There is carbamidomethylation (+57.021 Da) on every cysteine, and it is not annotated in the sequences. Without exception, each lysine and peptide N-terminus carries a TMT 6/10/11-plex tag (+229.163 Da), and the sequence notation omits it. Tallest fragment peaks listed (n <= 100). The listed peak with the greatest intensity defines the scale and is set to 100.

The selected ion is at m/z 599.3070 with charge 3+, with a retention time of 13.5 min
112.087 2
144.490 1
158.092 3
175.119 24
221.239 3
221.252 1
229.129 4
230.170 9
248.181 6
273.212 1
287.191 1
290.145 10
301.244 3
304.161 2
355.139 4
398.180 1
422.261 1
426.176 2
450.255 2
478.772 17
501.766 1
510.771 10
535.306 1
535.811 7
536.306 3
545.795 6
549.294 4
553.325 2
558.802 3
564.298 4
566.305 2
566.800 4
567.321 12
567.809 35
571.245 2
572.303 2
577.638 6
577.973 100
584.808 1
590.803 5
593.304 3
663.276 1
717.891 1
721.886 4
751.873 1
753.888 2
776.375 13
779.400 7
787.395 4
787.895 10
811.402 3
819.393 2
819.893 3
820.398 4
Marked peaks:
| m/z | ion |
|---|---|
| 112.09 | immonium R-NH3 |
| 158.09 | y1-NH3 |
| 175.12 | y1 |
| 230.17 | whole tag |
| 287.19 | b1 |
| 290.15 | y2 |
| 422.26 | a2 |
| 450.26 | b2 |
| 478.77 | y6-CH4SO++ |
| 501.77 | y6-H2O++ |
| 510.77 | y6++ |
| 536.31 | a3 |
| 564.30 | b3 |
| 567.32 | b6++ |
| 577.97 | p-CH4SO+++ |
| 593.30 | p-H2O+++ |
| 663.28 | y5 |
| 753.89 | b9++ |
| 776.38 | b5 |
| 811.40 | b10++ |
Putative IDs: {"GYNPDKPM[Oxidation]EDR": "firm"}
Formula: C71[13C]8H124N18[15N]2O25S; Bond coverage: 7 of 10; Observed mass: 1794.899 Da; Order not fixed by the main ion series: P4-D5, P7-E9

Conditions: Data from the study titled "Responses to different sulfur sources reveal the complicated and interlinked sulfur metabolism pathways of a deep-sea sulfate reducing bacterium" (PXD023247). The specimen is from Oceanidesulfovibrio marinus. Sample details: run type: fraction series; strain: CS1; material: cells. Protease for the digest: trypsin. Which instrument and fragmentation? Q Exactive Plus and HCD.